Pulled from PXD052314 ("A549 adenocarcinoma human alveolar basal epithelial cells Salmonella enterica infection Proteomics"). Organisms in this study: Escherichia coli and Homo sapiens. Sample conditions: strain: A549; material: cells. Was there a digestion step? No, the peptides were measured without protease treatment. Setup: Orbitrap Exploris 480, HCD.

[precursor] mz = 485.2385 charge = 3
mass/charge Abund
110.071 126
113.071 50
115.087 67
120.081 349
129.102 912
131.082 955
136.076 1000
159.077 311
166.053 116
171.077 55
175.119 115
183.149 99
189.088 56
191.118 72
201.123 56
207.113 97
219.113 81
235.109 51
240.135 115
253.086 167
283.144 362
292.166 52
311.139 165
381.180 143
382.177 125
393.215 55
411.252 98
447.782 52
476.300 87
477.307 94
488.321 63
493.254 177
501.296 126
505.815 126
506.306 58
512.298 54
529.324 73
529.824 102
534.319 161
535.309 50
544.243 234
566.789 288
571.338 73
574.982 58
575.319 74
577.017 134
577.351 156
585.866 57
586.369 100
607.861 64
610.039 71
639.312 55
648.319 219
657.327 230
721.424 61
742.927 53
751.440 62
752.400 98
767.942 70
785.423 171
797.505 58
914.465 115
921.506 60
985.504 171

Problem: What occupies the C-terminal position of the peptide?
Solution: M (methionine).

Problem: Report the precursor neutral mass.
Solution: Evaluating 3 × (m/z − 1.00728) gives 1452.694 Da.

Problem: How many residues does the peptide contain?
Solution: It contains 12 residues.

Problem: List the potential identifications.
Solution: SAYFAEKLYKSM[+15.9949] (near certain)

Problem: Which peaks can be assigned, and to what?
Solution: 136.076 imm(Y), 131.082 a(2)+, 283.144 YF-CO internal, 120.081 imm(F), 159.077 b(2)+, 566.789 y(9)++, 544.243 y(4)+, 657.327 y(5)+, 648.319 y(10)++, 493.254 y(8)++, 785.423 y(6)+, 985.504 y(8)+, 253.086 y(2)+, 311.139 YF internal, 381.180 y(3)+, 382.177 AYF internal, 166.053 y(1)+, 914.465 y(7)+, 207.113 AY-CO internal, 219.113 FA internal, 191.118 FA-CO internal, 721.424 y(6)-CH4SO+, 921.506 y(8)-CH4SO+, 189.088 y(2)-CH4SO+, 393.215 y(6)++, 639.312 y(5)-H2O+, 292.166 YK internal, 235.109 AY internal

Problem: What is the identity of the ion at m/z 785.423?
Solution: Ion y(6)+ is the peak at m/z 785.423: the last 6 residues (KLYKSM), charge 1+.